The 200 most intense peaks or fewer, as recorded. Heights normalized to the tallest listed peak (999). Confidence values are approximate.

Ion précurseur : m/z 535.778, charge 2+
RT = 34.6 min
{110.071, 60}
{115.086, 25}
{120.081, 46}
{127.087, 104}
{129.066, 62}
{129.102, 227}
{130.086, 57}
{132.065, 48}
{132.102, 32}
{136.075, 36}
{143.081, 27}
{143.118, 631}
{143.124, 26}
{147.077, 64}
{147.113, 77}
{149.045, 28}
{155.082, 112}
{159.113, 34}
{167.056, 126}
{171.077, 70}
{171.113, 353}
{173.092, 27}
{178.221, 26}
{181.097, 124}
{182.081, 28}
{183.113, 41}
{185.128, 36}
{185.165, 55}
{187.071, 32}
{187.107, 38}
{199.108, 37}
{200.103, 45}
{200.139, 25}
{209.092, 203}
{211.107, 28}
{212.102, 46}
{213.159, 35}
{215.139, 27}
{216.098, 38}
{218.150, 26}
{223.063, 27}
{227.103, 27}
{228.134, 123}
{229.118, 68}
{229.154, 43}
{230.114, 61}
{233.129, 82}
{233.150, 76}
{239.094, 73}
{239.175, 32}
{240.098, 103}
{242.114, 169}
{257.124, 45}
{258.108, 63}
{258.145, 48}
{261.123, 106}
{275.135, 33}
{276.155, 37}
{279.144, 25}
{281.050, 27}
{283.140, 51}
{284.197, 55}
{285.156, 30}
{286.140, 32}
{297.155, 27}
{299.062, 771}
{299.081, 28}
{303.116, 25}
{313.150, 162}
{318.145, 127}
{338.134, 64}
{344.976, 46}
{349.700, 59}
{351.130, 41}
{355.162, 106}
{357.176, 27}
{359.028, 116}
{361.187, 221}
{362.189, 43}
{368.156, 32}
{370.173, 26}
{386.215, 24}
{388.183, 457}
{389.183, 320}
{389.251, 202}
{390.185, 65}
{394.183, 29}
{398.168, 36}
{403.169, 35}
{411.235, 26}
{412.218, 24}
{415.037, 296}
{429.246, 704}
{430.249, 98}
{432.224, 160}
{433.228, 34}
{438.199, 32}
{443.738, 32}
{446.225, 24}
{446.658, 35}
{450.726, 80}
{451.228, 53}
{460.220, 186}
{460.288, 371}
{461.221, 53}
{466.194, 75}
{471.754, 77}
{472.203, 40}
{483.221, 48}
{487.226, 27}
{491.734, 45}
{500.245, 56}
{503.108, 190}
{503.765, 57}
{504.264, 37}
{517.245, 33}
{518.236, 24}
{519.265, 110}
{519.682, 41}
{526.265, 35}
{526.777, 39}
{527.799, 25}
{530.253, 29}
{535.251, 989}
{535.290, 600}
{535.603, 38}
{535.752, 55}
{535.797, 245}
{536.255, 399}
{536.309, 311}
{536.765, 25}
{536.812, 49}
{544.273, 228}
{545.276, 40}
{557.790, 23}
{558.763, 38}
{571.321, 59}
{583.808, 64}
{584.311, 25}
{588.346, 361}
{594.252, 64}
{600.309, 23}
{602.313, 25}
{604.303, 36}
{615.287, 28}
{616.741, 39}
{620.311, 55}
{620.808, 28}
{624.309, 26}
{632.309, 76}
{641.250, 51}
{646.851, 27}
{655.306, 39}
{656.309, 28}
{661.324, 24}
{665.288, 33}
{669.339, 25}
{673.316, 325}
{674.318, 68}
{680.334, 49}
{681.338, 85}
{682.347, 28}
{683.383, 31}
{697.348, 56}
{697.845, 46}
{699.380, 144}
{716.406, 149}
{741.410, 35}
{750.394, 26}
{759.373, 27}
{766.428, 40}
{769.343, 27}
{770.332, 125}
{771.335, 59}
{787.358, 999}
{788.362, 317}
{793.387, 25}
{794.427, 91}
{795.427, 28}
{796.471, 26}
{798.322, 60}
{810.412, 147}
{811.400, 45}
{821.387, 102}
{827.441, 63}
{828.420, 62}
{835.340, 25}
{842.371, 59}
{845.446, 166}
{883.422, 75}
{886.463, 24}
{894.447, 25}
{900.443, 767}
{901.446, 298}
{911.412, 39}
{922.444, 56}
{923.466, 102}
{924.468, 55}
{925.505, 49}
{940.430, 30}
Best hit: AVINEDPNAK
Confidence: secure, 99%
Mods: none | Elemental formula: C45H75N13O17 | Calculated monoisotopic mass: 1069.5404 Da | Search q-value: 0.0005 | Protein: Kinesin-like protein KIF1B (KIF1B, O60333) | Residues: 358-367 | Protein's organism: Homo sapiens | Measured neutral mass: 1069.541 Da | Stretches of unproven order: A1-V2, P7-N8
Annotated peaks:
129.102  y1-H2O+
130.086  y1-NH3+
143.118  a2+
147.113  y1+
171.113  b2+
200.139  y2-H2O+
218.150  y2+
283.140  PNA internal
284.197  b3+
357.176  INE internal
394.183  y7++
398.168  DPNA internal
411.235  y4-H2O+
412.218  y4-NH3+
429.246  y4+
430.249  y4+ 13C
450.726  y8++
451.228  y8++ 13C
472.203  INED internal
526.265  y5-H2O+
526.777  prec-H2O++
544.273  y5+
545.276  y5+ 13C
655.306  y6-H2O+
656.309  y6-H2O+ 13C
673.316  y6+
674.318  y6+ 13C
769.343  y7-H2O+
770.332  y7-NH3+
771.335  y7-NH3+ 13C
787.358  y7+
788.362  y7+ 13C
883.422  y8-NH3+
900.443  y8+
901.446  y8+ 13C

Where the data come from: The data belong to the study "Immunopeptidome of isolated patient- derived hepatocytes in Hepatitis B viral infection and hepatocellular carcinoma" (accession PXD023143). The origin of the sample is Homo sapiens. The study maps HLA class I peptides presented by primary hepatocytes isolated from liver tissue of patients with HBV infection and/or hepatocellular carcinoma, to find HBV-derived and tumour-associated antigen peptides for immunotherapy. Hepatocytes from tumour-free and tumour tissues were isolated without perfusion, HLA-I complexes were immunoprecipitated, and the eluted peptides were identified by LC-MS/MS. The sample: extract: HLA-I bound peptides (immunoprecipitation). The peptides went into the measurement without being digested by a protease. Data were collected with HCD fragmentation on Orbitrap Fusion Lumos.